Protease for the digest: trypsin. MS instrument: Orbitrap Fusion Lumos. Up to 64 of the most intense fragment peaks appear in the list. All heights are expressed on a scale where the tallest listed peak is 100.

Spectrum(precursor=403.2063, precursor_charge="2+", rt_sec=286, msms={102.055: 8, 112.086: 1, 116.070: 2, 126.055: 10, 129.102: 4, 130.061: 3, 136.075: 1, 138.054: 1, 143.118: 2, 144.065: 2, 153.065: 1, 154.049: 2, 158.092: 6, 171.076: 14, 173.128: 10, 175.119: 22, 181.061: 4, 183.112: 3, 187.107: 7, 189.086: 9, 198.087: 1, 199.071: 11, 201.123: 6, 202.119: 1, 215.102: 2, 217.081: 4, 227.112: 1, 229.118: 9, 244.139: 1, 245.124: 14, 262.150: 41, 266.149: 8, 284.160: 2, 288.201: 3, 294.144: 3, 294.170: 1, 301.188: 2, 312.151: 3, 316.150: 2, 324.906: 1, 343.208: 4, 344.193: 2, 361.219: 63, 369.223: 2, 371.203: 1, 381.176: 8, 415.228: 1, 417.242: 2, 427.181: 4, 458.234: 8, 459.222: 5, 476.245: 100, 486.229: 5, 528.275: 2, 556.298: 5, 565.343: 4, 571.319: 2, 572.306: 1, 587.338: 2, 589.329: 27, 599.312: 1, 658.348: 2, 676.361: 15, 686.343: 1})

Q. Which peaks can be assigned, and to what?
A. 175.119 (y1 +R); 262.150 (y2 +S); 361.219 (y3 +V); 476.245 (y4 +D); 589.329 (y5 +L); 676.361 (y6 +S); 217.081 (b2 +ES); 158.092 (y1-NH3); 244.139 (y2-H2O); 245.124 (y2-NH3); 343.208 (y3-H2O); 344.193 (y3-NH3); 458.234 (y4-H2O); 459.222 (y4-NH3); 571.319 (y5-H2O); 572.306 (y5-NH3); 658.348 (y6-H2O); 199.071 (b2-H2O); 312.151 (b3-H2O); 427.181 (b4-H2O); 102.055 (a1); 189.086 (a2); 173.128 (internal SL-CO); 183.112 (internal SL-H2O); 187.107 (internal VS); 201.123 (internal SL); 215.102 (internal DV); 229.118 (internal LD); 316.150 (internal SLD); 112.086 (immonium R-NH3)

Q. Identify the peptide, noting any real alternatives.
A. ESLDVSR
Certainty: confident

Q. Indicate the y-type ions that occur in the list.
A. y1, y2, y3, y4, y5 and y6.

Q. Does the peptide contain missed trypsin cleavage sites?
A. None were missed.